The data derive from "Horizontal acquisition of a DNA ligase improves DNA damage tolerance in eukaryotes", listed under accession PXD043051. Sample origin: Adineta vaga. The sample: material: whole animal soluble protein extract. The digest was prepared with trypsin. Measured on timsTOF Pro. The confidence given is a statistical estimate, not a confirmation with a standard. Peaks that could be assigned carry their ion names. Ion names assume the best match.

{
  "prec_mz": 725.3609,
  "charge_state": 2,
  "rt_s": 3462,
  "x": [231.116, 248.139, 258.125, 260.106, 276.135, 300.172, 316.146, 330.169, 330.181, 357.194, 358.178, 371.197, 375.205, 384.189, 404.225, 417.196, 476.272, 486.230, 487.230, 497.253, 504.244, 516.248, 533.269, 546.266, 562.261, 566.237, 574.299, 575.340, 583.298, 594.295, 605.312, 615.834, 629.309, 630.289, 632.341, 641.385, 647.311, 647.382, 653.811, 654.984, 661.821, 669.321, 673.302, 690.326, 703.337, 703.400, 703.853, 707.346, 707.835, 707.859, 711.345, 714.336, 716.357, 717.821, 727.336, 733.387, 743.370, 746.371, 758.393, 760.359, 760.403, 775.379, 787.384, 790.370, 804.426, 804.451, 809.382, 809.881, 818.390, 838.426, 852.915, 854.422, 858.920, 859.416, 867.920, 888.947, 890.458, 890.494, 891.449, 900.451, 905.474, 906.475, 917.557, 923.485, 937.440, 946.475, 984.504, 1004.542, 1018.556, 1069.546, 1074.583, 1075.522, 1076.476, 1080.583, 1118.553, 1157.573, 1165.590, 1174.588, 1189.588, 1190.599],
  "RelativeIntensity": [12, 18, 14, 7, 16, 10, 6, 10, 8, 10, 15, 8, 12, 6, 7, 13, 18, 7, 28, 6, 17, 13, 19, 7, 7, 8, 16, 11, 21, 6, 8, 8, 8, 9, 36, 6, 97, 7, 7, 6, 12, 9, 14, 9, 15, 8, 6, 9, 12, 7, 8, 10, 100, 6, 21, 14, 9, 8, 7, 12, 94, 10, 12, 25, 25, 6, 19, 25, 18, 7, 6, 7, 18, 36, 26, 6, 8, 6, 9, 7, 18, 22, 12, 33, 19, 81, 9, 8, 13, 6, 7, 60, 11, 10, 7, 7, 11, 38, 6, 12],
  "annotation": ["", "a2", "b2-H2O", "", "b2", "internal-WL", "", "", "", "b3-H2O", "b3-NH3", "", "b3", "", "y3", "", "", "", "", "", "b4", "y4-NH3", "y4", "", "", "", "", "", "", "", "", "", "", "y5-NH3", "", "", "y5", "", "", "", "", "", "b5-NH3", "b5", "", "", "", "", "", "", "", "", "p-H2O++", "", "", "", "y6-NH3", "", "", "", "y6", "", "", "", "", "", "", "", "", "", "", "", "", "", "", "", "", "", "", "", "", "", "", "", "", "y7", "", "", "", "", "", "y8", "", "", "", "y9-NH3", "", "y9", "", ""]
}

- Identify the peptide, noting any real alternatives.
  QFVEWLNETQR
Confidence in the match: 99%
Could also be: n/a
Probable co-eluting peptide: GKAEAHFEIHHYAGSVPYTATGWLEK/4 at m/z 725.61, with y5 632.341, y6 733.387, y7 804.426, y8 905.474, y10 1165.590